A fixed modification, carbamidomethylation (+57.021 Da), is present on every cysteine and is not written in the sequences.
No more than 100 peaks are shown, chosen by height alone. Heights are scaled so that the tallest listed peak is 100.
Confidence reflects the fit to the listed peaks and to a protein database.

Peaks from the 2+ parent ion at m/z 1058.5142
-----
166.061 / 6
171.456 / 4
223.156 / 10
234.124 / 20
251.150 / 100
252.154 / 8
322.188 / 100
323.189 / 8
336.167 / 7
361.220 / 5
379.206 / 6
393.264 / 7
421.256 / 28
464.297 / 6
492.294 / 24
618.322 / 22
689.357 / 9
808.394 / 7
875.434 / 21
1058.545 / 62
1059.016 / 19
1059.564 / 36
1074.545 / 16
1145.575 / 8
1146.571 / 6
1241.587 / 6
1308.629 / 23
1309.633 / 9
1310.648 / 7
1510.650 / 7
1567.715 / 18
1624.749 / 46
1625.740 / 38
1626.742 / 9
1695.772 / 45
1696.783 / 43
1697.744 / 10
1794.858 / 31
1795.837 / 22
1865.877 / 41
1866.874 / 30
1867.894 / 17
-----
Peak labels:
361.220	y3
618.322	y6
689.357	y7
875.434	y8
1145.575	y11
1308.629	y12
1567.715	y15
1624.749	y16
1695.772	y17
1865.877	y19
251.150	b2
322.188	b3
421.256	b4
492.294	b5
808.394	b9
1241.587	b13
223.156	a2
393.264	a4
464.297	a5
252.154	b2 iso1
323.189	b3 iso1
1146.571	y11 iso1
1309.633	y12 iso1
1310.648	y12 iso2
1625.740	y16 iso1
1626.742	y16 iso2
1696.783	y17 iso1
1866.874	y19 iso1
Interpretation: LHAVAGGSDYAAQWAGAEVSR (0.99)
Modified residues: none; Molecular formula: C92H138N28O30; Error: +0.2 ppm; Backbone bonds with an ion: 11 of 20; Protein: Propionate 3-nitronate monooxygenase (Pden_3785, A1B8K7); Measured neutral mass: 2115.014 Da

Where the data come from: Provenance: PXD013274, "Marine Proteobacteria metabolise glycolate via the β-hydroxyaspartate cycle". The sample was taken from Paracoccus denitrificans PD1222. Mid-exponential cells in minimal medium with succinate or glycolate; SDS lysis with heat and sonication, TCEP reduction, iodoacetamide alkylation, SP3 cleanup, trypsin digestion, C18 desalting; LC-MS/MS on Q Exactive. Sample details: strain: PD1222; material: cells; time: mid-exponential phase; extract: SDS lysate, tryptic peptides (SP3). Enzyme: trypsin. Instrument for these spectra: Q Exactive.